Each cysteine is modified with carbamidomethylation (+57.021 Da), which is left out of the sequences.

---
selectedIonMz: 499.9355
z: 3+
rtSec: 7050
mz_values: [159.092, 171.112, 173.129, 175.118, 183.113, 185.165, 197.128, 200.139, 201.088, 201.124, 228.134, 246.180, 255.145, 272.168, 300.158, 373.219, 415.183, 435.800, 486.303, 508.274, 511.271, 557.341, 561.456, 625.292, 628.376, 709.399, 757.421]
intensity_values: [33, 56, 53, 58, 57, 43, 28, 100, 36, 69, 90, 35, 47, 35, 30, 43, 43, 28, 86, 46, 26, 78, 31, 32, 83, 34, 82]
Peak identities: y1 +R at 175.12; y2 +P at 272.17; y3 +T at 373.22; y4 +I at 486.30; y5 +A at 557.34; y6 +A at 628.38; y7 +E at 757.42; b2 +NI at 228.13; y2-NH3 at 255.15; a2 at 200.14; int AV at 171.11; int EA at 201.09; int LDA at 300.16; int DLDA at 415.18
Call: NIDLDAVEAAITPR (0.99)
Modifications: none; Explained intensity: 63%; Bonds covered: 8 of 13; Protein: PLP-dependent aminotransferase, UDP-4-amino-4-deoxy-L-arabinose--oxoglutarate aminotransferase (arnB, Q1LEH5); Position in protein: 113-126; Organism: Cupriavidus metallidurans; Measured neutral mass: 1496.785 Da; Residues the ladder does not order: N1-I2, D3-V7

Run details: Source species: Cupriavidus metallidurans CH34. Sample conditions: medium: Tris-buffered mineral salt medium with sodium gluconate. Proteins were cut into peptides with trypsin. Acquisition: HCD on Orbitrap Exploris 480.